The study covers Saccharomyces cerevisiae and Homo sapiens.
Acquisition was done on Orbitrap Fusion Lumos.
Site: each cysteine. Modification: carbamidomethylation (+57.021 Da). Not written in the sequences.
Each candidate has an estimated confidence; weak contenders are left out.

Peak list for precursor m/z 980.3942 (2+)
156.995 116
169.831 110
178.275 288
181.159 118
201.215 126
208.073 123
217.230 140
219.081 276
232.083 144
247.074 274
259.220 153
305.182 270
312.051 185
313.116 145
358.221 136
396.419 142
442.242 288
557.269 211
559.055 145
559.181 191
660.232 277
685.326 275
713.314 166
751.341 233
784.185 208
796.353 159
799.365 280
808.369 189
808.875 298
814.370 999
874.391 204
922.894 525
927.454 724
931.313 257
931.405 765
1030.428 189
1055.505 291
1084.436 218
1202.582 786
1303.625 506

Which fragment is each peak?
  305.182 y3 +ASK
  442.242 y4 +H
  557.269 y5 +D
  685.326 y6 +Q
  814.370 y7 +E
  927.454 y8 +I
  1055.505 y9 +Q
  1202.582 y10 +F
  1303.625 y11 +T
  247.074 b2 +DM
  796.353 y7-H2O
  808.369 y14-H3PO4^2
  559.181 b5-H3PO4
  660.232 b6-H3PO4
  219.081 a2
  931.405 p-H3PO4^2
  808.875 y14-H3PO4^2+i

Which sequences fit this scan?
DMNS[+79.9663]ETFQIEQDHASK
Certainty: 0.95
Other possibilities: none

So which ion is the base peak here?
m/z 814.370 corresponds to y7, i.e. the last 7 residues (EQDHASK), charge 1+.

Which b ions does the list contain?
b2.

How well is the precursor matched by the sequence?
The error is +1.1 ppm relative to the theoretical m/z of 980.3931.

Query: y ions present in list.
y3, y4, y5, y6, y7, y8, y9, y10 and y11.